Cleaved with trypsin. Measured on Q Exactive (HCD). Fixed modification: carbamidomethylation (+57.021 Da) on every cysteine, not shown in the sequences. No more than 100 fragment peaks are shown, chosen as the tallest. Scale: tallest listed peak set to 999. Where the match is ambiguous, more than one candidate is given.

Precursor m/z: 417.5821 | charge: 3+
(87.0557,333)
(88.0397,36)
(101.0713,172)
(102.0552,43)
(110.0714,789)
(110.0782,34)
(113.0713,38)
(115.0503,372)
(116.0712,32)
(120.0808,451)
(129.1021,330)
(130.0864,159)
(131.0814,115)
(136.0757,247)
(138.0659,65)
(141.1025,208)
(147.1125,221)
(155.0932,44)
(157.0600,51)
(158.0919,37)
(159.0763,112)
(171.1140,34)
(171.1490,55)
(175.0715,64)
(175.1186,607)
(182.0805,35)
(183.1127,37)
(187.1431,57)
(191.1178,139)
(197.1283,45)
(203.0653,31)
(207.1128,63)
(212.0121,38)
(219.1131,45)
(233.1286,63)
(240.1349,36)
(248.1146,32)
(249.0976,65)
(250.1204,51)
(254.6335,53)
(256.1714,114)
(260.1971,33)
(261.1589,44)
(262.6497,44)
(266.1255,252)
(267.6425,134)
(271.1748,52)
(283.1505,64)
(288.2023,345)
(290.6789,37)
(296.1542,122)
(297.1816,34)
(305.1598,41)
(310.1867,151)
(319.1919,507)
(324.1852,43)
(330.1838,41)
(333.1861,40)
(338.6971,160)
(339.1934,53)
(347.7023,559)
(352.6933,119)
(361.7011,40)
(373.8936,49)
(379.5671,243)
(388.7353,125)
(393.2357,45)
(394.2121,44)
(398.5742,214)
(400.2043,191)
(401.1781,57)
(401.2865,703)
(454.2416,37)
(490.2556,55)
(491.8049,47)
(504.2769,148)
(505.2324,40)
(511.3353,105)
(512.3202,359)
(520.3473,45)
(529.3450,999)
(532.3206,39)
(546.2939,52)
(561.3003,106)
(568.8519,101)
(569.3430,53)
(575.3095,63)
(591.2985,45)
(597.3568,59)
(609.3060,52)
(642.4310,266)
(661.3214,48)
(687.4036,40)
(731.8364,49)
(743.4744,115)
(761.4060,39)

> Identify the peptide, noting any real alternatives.
HQK[GG]TLQLLR (0.99)

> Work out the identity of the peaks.
y4 = 529.35, Imm-H = 110.07, y3 = 401.29, y1 = 175.12, y4-NH3 = 512.32, y2 = 288.20, y5 = 642.43, b2 = 266.13, Imm-Q = 101.07, b4-H2O++ = 296.15, b5-H2O++ = 352.69, y6 = 743.47, y4-H2O = 511.34, b2-NH3 = 249.10, b3-H2O = 490.26, b3++ = 254.63, b4 = 609.31, y2-NH3 = 271.17, b4-H2O = 591.30, b4++ = 305.16, b5++ = 361.70, y1-NH3 = 158.09, b2-H2O = 248.11

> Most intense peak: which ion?
The m/z 529.3450 peak is y4, meaning the last 4 residues (QLLR), charge 1+.

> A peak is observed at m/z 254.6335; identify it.
The annotation at m/z 254.6335 is b3++, which stands for the first 3 residues (HQK), charge 2+.

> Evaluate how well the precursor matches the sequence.
The mass error is -0.8 ppm, as the calculated m/z is 417.5824.

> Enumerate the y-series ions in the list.
y1, y2, y3, y4, y5 and y6.